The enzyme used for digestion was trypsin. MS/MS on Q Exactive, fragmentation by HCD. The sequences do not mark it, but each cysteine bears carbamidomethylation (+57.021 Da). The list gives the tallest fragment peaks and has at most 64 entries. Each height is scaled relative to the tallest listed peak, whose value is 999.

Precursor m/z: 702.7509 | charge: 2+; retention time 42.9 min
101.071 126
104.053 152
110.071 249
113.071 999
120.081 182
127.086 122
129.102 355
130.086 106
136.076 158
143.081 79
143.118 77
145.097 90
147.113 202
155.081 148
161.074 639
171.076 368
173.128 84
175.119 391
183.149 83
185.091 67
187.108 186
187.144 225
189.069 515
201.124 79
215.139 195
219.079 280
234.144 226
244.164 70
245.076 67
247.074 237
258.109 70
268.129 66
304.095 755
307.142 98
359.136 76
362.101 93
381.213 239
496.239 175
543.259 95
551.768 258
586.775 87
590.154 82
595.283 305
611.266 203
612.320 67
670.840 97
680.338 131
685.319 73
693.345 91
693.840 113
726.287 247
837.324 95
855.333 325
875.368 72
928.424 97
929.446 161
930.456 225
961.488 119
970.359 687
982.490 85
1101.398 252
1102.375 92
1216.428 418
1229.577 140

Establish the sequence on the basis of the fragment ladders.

The 2+ precursor at m/z 702.7509 corresponds to a neutral mass of 1403.487 Da.

y ions read from the C-terminal end; the starting point is water plus a proton (19.018):
y1 147.113: +128.095 = K
y2 234.144: +87.031 = S
y3 381.213: +147.069 = F
y4 496.239: +115.026 = D
y5 611.266: +115.027 = D
y6 726.287: +115.021 = D
y7 855.333: +129.046 = E
y8 970.359: +115.026 = D
y9 1101.398: +131.039 = M
y10 1216.428: +115.030 = D
Whole peptide (MH+) minus the last y ion: 188.07 = a mass that would fit G + M, or S + T

b-ion series, N-terminus onward, starting at 1.007 (a proton):
b2 189.069: +188.062 = a mass that would fit G + M, or S + T
b3 304.095: +115.026 = D

Together the steps give [188.062 Da]DMDEDDDFSK, with each open stretch written as its mass.

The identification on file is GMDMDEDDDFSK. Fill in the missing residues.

188.062 = GM (calculated 188.062)
Whole peptide: calculated 1403.486 Da, measured 1403.487.

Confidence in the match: secure
Interpreted peaks:
mz,ion
304.10,b3
970.36,y8
161.07,a2
189.07,b2
1216.43,y10
129.10,y1-H2O
855.33,y7
219.08,internal MD-CO
1101.40,y9
726.29,y6
381.21,y3
247.07,internal MD
234.14,y2
611.27,y5
147.11,y1
120.08,immonium F
496.24,y4
104.05,immonium M
130.09,y1-NH3
837.32,y7-H2O
362.10,internal DMD
245.08,internal DE